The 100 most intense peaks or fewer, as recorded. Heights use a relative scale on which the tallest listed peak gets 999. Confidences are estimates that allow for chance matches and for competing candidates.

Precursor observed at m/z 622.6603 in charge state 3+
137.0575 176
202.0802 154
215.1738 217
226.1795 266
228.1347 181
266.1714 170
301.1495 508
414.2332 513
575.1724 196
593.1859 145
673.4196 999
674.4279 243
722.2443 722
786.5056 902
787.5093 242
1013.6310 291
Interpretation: EDSM[+15.9949]NFINLLSNVLIK
Chance of being right: 90%
Formula: C82H136N20O27S; Matched intensity: 86%; Cleavages seen: 4 of 15
What each peak is: y6 = 673.4196 | y7 = 786.5056 | b6-H2O = 722.2443 | int(LSNV) = 414.2332 | int(SNV) = 301.1495 | y9 = 1013.6310 | y6 M+1 = 674.4279 | y7 M+1 = 787.5093 | b5-H2O = 575.1724 | int(IN) = 228.1347 | int(SN) = 202.0802 | b5 = 593.1859

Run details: The sample was sourced from Saccharomyces cerevisiae. Conditions of this sample: material: whole cell lysate, affinity pulldown eluate; medium: YPD; time: mid-exponential phase. For digestion, trypsin was used. The spectra were recorded on Q Exactive.